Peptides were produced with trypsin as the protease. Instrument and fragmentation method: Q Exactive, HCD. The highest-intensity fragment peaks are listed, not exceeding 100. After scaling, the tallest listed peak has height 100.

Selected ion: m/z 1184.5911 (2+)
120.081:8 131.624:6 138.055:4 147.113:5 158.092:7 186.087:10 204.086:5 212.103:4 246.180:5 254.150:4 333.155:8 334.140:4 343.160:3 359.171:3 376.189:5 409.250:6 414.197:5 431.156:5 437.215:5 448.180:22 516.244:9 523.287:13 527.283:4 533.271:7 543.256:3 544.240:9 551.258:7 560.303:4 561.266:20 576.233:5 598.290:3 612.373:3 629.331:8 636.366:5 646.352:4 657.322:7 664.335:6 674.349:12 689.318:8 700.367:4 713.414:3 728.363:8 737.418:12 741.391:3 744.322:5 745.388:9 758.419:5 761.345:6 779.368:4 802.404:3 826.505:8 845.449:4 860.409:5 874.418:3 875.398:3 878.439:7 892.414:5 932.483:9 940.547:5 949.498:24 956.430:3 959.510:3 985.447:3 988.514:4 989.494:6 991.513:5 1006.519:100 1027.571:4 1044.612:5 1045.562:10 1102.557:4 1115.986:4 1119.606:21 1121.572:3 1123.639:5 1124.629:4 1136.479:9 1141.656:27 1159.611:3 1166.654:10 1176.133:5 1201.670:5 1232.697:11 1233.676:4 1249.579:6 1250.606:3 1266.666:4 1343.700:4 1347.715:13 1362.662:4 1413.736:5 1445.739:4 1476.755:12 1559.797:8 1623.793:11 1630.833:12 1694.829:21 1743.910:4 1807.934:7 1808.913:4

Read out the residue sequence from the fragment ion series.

Precursor m/z 1184.5911, charge 2+, neutral mass 2367.168 Da.

y series, reading in from the C-terminus, initial value water plus a proton (19.018):
y1 147.113: +128.095 = K
y2 246.180: +99.067 = V
y4 523.287: +277.107 = a mass that would fit N + Y
y5 636.366: +113.079 = L/I
y6 737.418: +101.052 = T
y8 949.498: +212.080 = a mass that would fit D + P
y9 1006.519: +57.021 = G
y10 1119.606: +113.087 = L/I
y11 1232.697: +113.091 = L/I
y12 1347.715: +115.018 = D
y13 1476.755: +129.040 = E
y14 1623.793: +147.038 = M(+15.99)
y15 1694.829: +71.036 = A
From the last y ion up to MH+: 673.35 = an open gap

b-ion ladder, read starting at the N-terminus, from a single proton (1.007):
b2 186.087: +185.080 = a mass that would fit A + N, or G + Q
b3 333.155: +147.068 = F
b4 448.180: +115.025 = D
b5 561.266: +113.086 = L/I
b6 674.349: +113.083 = L/I
b7 745.388: +71.039 = A
b8 892.414: +147.026 = M(+15.99)
b(n) 1249.579: +357.165 = an open gap
b(n) 1362.662: +113.083 = L/I

So far the sequence reads [185.080]FDLLAM[Oxidation]EDLLG[212.080]TL[277.107]VK, with masses in place of the unread parts. Mass does not tell L from I, so L stands for either.

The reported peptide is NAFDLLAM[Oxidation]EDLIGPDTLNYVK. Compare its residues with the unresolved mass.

185.080 Da is NA, whose residues add up to 185.080.
212.080 Da is PD, whose residues add up to 212.080.
277.107 Da is NY, whose residues add up to 277.106.
The peptide's calculated mass is 2367.167 Da.

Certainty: high, 99%
Peaks accounted for: 147.113 is y1; 246.180 is y2; 523.287 is y4; 636.366 is y5; 737.418 is y6; 949.498 is y8; 1006.519 is y9; 1119.606 is y10; 560.303 is y10(2+); 1232.697 is y11; 1347.715 is y12; 1476.755 is y13; 1623.793 is y14; 1694.829 is y15; 186.087 is b2; 333.155 is b3; 448.180 is b4; 561.266 is b5; 674.349 is b6; 745.388 is b7; 892.414 is b8; 1249.579 is b11; 1362.662 is b12; 988.514 is y9-18; 989.494 is y9-17; 1559.797 is y14-64; 1630.833 is y15-64; 1743.910 is y16-64; 431.156 is b4-17; 543.256 is b5-18; 544.240 is b5-17; 657.322 is b6-17; 728.363 is b7-17; 874.418 is b8-18; 875.398 is b8-17; 158.092 is a2; 533.271 is a5; 646.352 is a6; 334.140 is int AFD; 376.189 is int FDL; 120.081 is immonium F